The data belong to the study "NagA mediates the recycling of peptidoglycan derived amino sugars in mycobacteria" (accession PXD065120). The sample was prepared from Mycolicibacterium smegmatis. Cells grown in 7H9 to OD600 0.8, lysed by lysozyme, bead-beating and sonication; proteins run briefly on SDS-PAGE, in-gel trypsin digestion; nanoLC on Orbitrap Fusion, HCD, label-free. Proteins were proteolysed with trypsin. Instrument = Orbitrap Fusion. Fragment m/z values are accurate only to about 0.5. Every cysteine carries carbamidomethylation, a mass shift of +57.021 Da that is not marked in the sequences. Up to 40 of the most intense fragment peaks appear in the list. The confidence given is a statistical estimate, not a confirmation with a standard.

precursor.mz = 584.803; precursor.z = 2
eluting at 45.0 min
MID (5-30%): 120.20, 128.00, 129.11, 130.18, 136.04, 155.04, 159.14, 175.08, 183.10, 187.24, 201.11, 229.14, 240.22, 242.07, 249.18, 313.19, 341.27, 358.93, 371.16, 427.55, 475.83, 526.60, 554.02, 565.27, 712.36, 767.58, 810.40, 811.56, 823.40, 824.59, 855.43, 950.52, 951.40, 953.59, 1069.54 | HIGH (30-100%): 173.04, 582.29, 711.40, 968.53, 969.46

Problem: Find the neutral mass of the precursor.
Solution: Take the m/z, subtract 1.00728, multiply what remains by 2, and you get 1167.591 Da.

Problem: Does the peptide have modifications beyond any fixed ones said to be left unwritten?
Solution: Negative.

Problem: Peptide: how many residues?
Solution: It contains 10 residues.

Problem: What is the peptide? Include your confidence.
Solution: VTGTVEPYFR (confident)

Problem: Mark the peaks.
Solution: y4 = 582.29, y8 = 968.53, a2 = 173.04, y8 iso1 = 969.46, y5 = 711.40, b2 = 201.11, y6 = 810.40, y4-NH3 = 565.27, y8-H2O^2+ = 475.83, y1 = 175.08, y9 = 1069.54, imm(Y) = 136.04, b2-H2O = 183.10, y5 iso1 = 712.36, y8-H2O = 950.52, b4-H2O = 341.27, y6 iso1 = 811.56, imm(F) = 120.20, b3-H2O = 240.22

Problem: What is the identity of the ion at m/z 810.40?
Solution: m/z 810.40 corresponds to y6, i.e. the last 6 residues (VEPYFR), charge 1+.